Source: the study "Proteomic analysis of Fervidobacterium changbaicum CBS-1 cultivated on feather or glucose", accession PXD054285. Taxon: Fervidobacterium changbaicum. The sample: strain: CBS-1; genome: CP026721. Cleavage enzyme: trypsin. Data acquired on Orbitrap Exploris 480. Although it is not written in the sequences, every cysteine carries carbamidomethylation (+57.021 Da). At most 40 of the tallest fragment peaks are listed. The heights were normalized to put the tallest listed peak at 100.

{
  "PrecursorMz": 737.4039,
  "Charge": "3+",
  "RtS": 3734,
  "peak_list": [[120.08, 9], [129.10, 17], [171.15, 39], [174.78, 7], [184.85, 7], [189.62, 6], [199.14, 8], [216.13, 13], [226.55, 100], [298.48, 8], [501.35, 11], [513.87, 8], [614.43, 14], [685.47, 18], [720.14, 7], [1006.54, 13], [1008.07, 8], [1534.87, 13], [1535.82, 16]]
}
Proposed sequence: VVDFSKPYFEANQAIVVRK, probability 60%; or other, probability 40%
Measured neutral mass: 2209.190 Da
Fragment annotation: 120.08: imm(F) | 129.10: y1-H2O | 171.15: a2 | 199.14: b2 | 501.35: y4 | 614.43: y5 | 685.47: y6 | 1006.54: y17^2+